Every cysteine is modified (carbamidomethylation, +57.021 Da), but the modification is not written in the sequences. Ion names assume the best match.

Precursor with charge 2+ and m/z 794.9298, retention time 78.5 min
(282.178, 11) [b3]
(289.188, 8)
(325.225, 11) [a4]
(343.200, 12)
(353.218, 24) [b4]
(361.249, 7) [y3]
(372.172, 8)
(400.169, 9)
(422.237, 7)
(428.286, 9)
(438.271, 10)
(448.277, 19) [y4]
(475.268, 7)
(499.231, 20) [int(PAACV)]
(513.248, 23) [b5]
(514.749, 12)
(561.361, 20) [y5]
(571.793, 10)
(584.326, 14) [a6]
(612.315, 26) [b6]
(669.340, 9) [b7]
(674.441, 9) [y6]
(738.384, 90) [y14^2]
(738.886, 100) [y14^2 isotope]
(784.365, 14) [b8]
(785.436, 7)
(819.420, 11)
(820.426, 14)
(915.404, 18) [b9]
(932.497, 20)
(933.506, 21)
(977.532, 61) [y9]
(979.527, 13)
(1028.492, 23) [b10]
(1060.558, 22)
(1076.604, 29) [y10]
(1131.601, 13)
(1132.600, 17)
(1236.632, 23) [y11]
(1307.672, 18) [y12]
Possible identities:
1. LPAACVGDMIISTIK: 0.99
Chemical formula: C69H121N17O21S2
Precursor error: +5.4 ppm
Bond coverage: 11 of 14
Precursor neutral mass: 1587.845 Da
Apparently also in the isolation window: LGATLAQLCLAWAAK, charge 2, m/z 793.94; its peaks: 289.188 is y3, 343.200 is b4, 475.268 is y4, 819.420 is y7, 932.497 is y8, 1060.558 is y9, 1131.601 is y10

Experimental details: The specimen is from Adineta vaga. Recorded for this sample: material: whole animal soluble protein extract. Proteins were proteolysed with trypsin. Which instrument? timsTOF Pro.